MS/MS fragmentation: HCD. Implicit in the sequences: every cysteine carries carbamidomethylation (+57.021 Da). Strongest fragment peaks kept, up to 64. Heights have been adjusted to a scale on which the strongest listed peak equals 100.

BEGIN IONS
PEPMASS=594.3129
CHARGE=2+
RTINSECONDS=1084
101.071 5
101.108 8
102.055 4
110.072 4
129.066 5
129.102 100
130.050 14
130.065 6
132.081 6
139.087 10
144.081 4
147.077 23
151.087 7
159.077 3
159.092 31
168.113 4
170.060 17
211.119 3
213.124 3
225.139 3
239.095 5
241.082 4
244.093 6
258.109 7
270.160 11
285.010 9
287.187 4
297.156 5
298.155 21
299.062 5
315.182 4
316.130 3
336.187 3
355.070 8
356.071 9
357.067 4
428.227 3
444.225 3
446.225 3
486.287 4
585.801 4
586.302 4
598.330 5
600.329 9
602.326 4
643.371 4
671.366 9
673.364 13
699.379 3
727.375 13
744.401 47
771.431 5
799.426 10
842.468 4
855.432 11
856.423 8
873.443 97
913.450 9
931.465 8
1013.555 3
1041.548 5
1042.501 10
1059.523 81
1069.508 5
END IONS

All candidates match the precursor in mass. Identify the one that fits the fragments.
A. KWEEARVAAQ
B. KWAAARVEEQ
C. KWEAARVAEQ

The answer is C.

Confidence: high, 99%
Fragment ions: 147.077 [y1 +Q], 446.225 [y4 +VAE], 602.326 [y5 +R], 673.364 [y6 +A], 744.401 [y7 +A], 873.443 [y8 +E], 1059.523 [y9 +W], 315.182 [b2 +KW], 444.225 [b3 +E], 586.302 [b5 +AA], 1041.548 [b9], 129.066 [y1-H2O], 130.050 [y1-NH3], 258.109 [y2-H2O], 727.375 [y7-NH3], 855.432 [y8-H2O], 856.423 [y8-NH3], 1042.501 [y9-NH3], 298.155 [b2-NH3], 101.108 [a1], 287.187 [a2], 1013.555 [a9], 585.801 [p-NH3 2+], 316.130 [WE internal], 428.227 [EAAR internal], 101.071 [imm. Q], 102.055 [imm. E], 159.092 [imm. W]